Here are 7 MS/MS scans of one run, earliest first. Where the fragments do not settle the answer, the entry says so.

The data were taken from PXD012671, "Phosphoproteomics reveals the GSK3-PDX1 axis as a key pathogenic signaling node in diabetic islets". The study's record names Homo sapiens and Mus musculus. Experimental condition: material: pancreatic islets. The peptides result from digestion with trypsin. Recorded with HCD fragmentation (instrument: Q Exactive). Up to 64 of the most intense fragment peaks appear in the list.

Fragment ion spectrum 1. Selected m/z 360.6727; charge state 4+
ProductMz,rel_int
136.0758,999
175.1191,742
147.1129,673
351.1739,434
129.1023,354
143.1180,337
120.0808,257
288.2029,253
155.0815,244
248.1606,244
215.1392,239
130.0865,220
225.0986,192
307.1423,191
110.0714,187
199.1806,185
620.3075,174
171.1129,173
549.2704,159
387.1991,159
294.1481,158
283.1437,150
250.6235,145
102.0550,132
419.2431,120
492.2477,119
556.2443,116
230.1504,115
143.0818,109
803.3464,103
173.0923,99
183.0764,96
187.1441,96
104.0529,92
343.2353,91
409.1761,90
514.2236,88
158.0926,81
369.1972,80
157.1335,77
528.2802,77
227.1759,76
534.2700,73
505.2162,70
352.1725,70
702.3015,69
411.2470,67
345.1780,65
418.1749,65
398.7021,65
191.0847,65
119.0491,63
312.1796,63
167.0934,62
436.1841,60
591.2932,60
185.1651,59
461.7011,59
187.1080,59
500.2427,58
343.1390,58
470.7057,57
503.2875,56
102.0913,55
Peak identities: 175.1191 y1 +R; 369.1972 y2 +H[Carbamidomethyl]; 500.2427 y3 +M; 250.6235 y3^2; 702.3015 y5 +SD; 803.3464 y6 +T; 470.7057 y7^2 +H; 514.2236 y8^2 +S; 158.0926 y1-NH3; 352.1725 y2-NH3; 343.1390 y5-NH3^2; 461.7011 y7-H2O^2; 505.2162 y8-H2O^2; 215.1392 a2; 102.0550 immonium E; 104.0529 immonium M; 110.0714 immonium H
Rank 1: LEAVSHTSDMH[Carbamidomethyl]R
Posterior probability: 70%
Runners-up: something else - 30%

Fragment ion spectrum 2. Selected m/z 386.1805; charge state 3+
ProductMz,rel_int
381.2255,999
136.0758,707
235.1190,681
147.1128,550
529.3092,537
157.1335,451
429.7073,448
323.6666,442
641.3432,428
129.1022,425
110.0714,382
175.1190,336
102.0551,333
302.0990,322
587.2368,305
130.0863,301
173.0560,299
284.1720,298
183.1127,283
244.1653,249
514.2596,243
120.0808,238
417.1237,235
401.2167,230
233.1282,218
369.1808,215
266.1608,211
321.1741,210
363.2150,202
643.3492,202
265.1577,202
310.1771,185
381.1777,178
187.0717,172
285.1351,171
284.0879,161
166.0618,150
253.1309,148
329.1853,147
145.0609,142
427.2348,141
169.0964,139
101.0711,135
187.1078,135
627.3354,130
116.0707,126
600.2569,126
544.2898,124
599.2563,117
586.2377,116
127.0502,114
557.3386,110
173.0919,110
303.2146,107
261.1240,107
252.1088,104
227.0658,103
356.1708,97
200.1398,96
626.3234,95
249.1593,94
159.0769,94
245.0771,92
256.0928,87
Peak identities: 147.1128 y1 +K; 284.1720 y2 +H; 381.2255 y3 +P; 544.2898 y4 +Y; 641.3432 y5 +P; 321.1741 y5^2; 129.1022 y1-H2O; 130.0863 y1-NH3; 266.1608 y2-H2O; 363.2150 y3-H2O; 187.1078 a2; 284.0879 int(N[Deamidated]GE-H2O); 302.0990 int(N[Deamidated]GE); 417.1237 int(N[Deamidated]GED); 102.0551 immonium E; 110.0714 immonium H; 136.0758 immonium Y
Rank 1: VN[Deamidated]GEDPYPHK
Posterior probability: 95%
Runners-up: none
Elemental formula: C51H73N13O18; Monoisotopic mass: 1155.5197 Da; Matched intensity: 39%

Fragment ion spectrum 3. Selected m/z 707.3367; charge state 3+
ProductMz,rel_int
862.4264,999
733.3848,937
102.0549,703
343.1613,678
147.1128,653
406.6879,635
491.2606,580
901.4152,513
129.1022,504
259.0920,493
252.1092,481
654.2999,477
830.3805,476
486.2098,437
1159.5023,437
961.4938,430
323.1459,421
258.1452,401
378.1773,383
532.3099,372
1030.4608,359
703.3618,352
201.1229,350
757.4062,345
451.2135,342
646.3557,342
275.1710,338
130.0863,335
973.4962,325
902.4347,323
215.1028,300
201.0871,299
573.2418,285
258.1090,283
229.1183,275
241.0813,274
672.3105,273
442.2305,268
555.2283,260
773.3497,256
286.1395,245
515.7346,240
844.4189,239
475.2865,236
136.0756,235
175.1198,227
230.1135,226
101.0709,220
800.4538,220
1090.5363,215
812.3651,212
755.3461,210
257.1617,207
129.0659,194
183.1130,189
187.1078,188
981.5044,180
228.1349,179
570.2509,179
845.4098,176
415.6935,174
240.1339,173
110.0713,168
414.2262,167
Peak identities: 147.1128 y1 +K; 275.1710 y2 +Q; 475.2865 y4 +SL; 532.3099 y5 +G; 646.3557 y6 +N; 733.3848 y7 +S; 862.4264 y8 +E; 961.4938 y9 +V; 1090.5363 y10 +E; 252.1092 b2 +[Carbamidomethyl]-GH; 323.1459 b3 +A; 486.2098 b4 +Y; 573.2418 b5 +S; 672.3105 b6 +V; 830.3805 b8 +TG; 415.6935 b8^2; 901.4152 b9 +A; 451.2135 b9^2; 1030.4608 b10 +E; 515.7346 b10^2; 1159.5023 b11 +E; 129.1022 y1-H2O; 130.0863 y1-NH3; 257.1617 y2-H2O; 258.1452 y2-NH3; 844.4189 y8-H2O; 555.2283 b5-H2O; 654.2999 b6-H2O; 755.3461 b7-H2O; 378.1773 b7-H2O^2; 812.3651 b8-H2O; 406.6879 b8-H2O^2; 129.0659 int(GA); 183.1130 int(VT-H2O); 187.1078 int(SV); 201.0871 int(AE); 201.1229 int(VT); 229.1183 int(EV); 230.1135 int(TGA); 241.0813 int(EE-H2O); 258.1090 int(GAE); 259.0920 int(EE); 101.0709 immonium Q; 102.0549 immonium E; 110.0713 immonium H; 136.0756 immonium Y
Rank 1: [Carbamidomethyl]-GHAYSVTGAEEVESNGSLQK
Posterior probability: 70%
Runners-up: something else - 30%

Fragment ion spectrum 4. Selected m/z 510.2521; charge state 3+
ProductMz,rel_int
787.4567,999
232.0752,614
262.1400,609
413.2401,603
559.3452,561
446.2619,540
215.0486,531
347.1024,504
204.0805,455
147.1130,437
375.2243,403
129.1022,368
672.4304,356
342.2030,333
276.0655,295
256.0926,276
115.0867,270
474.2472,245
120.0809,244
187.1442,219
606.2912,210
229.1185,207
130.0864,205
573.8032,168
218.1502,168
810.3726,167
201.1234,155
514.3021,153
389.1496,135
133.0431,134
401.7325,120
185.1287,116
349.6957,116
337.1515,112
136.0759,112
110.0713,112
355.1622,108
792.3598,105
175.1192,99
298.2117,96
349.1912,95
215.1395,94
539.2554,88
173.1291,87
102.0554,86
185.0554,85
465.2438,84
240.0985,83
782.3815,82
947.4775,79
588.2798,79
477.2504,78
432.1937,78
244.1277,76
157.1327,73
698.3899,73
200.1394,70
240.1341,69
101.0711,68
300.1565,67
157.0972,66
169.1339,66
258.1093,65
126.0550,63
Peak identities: 147.1130 y1 +K; 218.1502 y2 +A; 349.1912 y3 +M; 477.2504 y4 +Q; 606.2912 y5 +E; 573.8032 y10^2; 539.2554 b5; 810.3726 b8 +PSS; 129.1022 y1-H2O; 130.0864 y1-NH3; 200.1394 y2-H2O; 201.1234 y2-NH3; 588.2798 y5-H2O; 792.3598 b8-H2O; 185.0554 a2; 782.3815 a8; 101.0711 immonium Q; 102.0554 immonium E
Rank 1: DN[Ammonia-loss]GIRPSSLEQMAK
Posterior probability: 70%
Runners-up: something else - 30%

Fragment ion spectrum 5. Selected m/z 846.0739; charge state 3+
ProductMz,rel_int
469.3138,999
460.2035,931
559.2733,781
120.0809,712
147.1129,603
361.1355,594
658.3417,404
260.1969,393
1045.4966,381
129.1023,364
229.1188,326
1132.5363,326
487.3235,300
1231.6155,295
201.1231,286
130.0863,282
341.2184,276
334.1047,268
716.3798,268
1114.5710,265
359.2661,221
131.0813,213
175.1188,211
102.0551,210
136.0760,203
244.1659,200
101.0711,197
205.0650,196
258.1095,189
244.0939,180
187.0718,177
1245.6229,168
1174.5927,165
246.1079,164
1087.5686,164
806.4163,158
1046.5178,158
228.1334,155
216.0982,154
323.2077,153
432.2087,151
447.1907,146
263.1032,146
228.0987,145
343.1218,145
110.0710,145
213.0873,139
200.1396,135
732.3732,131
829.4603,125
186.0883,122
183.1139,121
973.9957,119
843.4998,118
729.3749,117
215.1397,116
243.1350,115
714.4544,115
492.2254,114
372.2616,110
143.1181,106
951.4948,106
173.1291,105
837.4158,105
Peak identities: 147.1129 y1 +K; 260.1969 y2 +L; 359.2661 y3 +V; 487.3235 y4 +Q; 244.1659 y4^2; 714.4544 y6 +NI; 843.4998 y7 +E; 1087.5686 y9 +DE; 1174.5927 y10 +S; 1231.6155 y11 +G; 246.1079 b2 +[Carbamidomethyl]-TS; 361.1355 b3 +D; 460.2035 b4 +V; 559.2733 b5 +V; 658.3417 b6 +V; 729.3749 b7 +A; 129.1023 y1-H2O; 130.0863 y1-NH3; 469.3138 y4-H2O; 228.0987 b2-H2O; 343.1218 b3-H2O; 131.0813 a1; 432.2087 a4; 186.0883 int(QG); 187.0718 int(GE); 200.1396 int(NI-CO); 216.0982 int(DQ-CO); 228.1334 int(NI); 244.0939 int(DQ); 258.1095 int(AGE); 263.1032 int(FD); 341.2184 int(IQV); 101.0711 immonium Q; 102.0551 immonium E; 120.0809 immonium F
Rank 1: [Carbamidomethyl]-TSDVVVAGEFDQGSDEENIQVLK
Posterior probability: 75%
Runners-up: something else - 25%

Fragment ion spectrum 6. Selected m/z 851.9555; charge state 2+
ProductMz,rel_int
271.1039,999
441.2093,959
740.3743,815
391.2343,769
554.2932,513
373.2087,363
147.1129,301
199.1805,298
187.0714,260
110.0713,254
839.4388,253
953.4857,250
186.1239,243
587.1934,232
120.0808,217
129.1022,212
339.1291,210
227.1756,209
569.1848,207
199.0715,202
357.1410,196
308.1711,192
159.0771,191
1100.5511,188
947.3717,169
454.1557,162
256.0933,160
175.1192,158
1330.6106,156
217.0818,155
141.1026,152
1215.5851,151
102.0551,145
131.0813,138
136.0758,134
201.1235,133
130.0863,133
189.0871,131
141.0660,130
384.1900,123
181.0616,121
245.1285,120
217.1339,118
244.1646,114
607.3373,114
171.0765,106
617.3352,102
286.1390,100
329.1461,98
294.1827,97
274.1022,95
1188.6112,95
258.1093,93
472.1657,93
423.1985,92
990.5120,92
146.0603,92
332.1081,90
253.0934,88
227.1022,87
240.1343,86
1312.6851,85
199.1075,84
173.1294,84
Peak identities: none made
Rank 1: not identified

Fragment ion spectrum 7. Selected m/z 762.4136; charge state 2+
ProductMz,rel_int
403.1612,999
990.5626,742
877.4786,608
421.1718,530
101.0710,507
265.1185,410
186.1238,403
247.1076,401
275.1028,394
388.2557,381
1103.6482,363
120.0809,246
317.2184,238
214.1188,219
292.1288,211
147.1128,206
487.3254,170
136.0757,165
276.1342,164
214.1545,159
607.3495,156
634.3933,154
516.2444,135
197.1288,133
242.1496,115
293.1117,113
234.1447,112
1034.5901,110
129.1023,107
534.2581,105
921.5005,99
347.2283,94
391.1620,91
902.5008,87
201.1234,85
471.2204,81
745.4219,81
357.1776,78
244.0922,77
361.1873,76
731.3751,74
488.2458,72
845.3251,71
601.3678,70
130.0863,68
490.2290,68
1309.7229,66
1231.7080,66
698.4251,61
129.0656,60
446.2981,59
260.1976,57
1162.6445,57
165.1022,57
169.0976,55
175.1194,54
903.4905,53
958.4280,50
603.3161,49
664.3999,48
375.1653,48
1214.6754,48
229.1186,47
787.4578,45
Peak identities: 147.1128 y1 +K; 234.1447 y2 +S; 347.2283 y3 +L; 446.2981 y4 +V; 664.3999 y6 +AF; 921.5005 y8 +EQ; 1034.5901 y9 +L; 1162.6445 y10 +Q; 1309.7229 y11 +F; 214.1188 b2 +NV; 361.1873 b3 +F; 731.3751 b6 +QLE; 129.1023 y1-H2O; 130.0863 y1-NH3; 903.4905 y8-H2O; 186.1238 a2; 101.0710 immonium Q; 120.0809 immonium F
Rank 1: NVFQLEQAFVLSK selected as M+1
Posterior probability: 75%
Runners-up: NVFQ[Deamidated]LEQAFVLSK - 10%; something else - 15%